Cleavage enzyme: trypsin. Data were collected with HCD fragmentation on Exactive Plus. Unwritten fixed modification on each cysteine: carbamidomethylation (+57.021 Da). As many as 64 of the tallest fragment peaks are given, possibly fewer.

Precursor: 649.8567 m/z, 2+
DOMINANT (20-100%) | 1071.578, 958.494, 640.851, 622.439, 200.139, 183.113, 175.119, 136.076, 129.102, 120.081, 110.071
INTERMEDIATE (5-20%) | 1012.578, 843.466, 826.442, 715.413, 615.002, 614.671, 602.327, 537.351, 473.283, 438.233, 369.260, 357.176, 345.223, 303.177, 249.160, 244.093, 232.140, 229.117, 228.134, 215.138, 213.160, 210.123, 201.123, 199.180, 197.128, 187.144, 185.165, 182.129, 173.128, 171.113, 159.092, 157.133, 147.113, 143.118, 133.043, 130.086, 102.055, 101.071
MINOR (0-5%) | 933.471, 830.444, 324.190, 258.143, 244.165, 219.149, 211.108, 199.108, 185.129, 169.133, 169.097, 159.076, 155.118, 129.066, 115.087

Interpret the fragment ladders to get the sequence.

The precursor sits at m/z 649.8567 with charge 2+, so the neutral mass is 1297.699 Da.

y ladder (C-terminus first), start = water + proton (19.018):
y1 175.119: +156.101 = R
y2 232.140: +57.021 = G
y3 345.223: +113.083 = L/I
y4 473.283: +128.060 = Q
y5 602.327: +129.044 = E
y6 715.413: +113.086 = L/I
y7 843.466: +128.053 = Q
y8 958.494: +115.028 = D
y9 1071.578: +113.084 = L/I
From the end of the y ladder to the whole peptide (MH+): 227.13 = possibly A + R, or L/I + N, or Q + V

Putting the steps together: <gap 227.13>LDQLEQLGR. This is not a full sequence. Read L as L or I.

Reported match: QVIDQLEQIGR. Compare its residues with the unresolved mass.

Gap 227.13 -> QV (227.127)
Peptide mass: 1297.699 Da (calculated).

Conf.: very high
Peak annotations: {"200.139": "a(2)+", "1071.578": "y(9)+", "175.119": "y(1)+", "640.851": "prec-H2O++", "958.494": "y(8)+", "228.134": "b(2)+", "602.327": "y(5)+", "715.413": "y(6)+", "232.140": "y(2)+", "210.123": "b(2)-H2O+", "843.466": "y(7)+", "101.071": "a(1)+", "102.055": "immonium E", "473.283": "y(4)+", "345.223": "y(3)+", "357.176": "internal-IDQ", "438.233": "b(4)-H2O+", "211.108": "b(2)-NH3+", "324.190": "b(3)-NH3+"}